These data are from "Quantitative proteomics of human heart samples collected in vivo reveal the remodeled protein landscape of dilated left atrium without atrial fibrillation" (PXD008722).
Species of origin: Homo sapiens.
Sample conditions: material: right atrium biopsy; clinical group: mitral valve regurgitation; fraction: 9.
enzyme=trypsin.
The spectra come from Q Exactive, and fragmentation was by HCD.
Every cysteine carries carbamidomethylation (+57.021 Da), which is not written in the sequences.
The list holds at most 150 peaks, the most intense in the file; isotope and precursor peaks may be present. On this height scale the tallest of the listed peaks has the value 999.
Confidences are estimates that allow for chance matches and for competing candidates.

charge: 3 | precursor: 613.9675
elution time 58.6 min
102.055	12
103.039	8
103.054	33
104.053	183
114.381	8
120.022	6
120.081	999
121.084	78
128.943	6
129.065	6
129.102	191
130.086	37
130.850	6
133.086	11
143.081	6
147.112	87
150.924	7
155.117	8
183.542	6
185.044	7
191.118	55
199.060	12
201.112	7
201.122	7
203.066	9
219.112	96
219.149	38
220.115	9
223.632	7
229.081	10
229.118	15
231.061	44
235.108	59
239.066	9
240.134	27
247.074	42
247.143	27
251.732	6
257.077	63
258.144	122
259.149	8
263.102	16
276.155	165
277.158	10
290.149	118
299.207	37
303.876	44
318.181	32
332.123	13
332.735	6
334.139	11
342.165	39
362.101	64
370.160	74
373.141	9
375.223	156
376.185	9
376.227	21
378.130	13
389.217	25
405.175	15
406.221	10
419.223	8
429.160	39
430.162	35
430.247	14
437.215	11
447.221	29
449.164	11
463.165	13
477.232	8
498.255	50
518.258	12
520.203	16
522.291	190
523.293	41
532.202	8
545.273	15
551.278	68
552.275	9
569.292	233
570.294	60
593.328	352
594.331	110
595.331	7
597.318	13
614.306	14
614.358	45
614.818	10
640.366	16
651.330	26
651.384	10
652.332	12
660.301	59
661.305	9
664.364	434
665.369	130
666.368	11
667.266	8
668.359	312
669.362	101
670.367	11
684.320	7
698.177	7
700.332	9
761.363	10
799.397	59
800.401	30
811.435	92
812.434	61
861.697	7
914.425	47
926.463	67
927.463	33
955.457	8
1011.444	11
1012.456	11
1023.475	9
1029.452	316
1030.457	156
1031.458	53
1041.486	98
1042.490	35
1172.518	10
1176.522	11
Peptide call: EQ[Ammonia-loss]LKAVM[Oxidation]DDFAAFVEK
Confidence in the match: 0.70
Runners-up: n/a
Neutral mass: 1838.881 Da
Peak identities:
- 102.055: a1
- 104.053: immonium M
- 120.081: immonium F
- 121.084: immonium F isotope
- 129.102: y1-H2O
- 130.086: y1-NH3
- 143.081: internal-AA
- 147.112: y1
- 191.118: internal-FA-CO
- 201.122: internal-VE-CO
- 203.066: internal-DD-CO
- 219.112: internal-FA
- 219.149: internal-FV-CO
- 220.115: internal-FA isotope
- 229.118: internal-VE
- 231.061: internal-DD
- 235.108: internal-DF-CO
- 247.143: internal-FV
- 258.144: y2-H2O
- 259.149: y2-H2O isotope
- 263.102: internal-DF
- 276.155: y2
- 277.158: y2 isotope
- 290.149: internal-FAA
- 299.207: internal-KAV
- 318.181: internal-AFV
- 334.139: internal-DFA
- 375.223: y3
- 376.185: internal-FVE
- 376.227: y3 isotope
- 378.130: internal-DDF
- 389.217: internal-AAFV
- 405.175: internal-DFAA
- 406.221: y7 2+
- 437.215: internal-FAAF
- 447.221: internal-AFVE
- 449.164: internal-DDFA
- 522.291: y4
- 523.293: y4 isotope
- 593.328: y5
- 594.331: y5 isotope
- 595.331: y5 2nd isotope
- 664.364: y6
- 665.369: y6 isotope
- 666.368: y6 2nd isotope
- 799.397: b7
- 800.401: b7 isotope
- 811.435: y7
- 812.434: y7 isotope
- 914.425: b8
- 926.463: y8
- 927.463: y8 isotope
- 1011.444: b9-H2O
- 1012.456: b9-H2O isotope
- 1023.475: y9-H2O
- 1029.452: b9
- 1030.457: b9 isotope
- 1031.458: b9 2nd isotope
- 1041.486: y9
- 1042.490: y9 isotope
- 1176.522: b10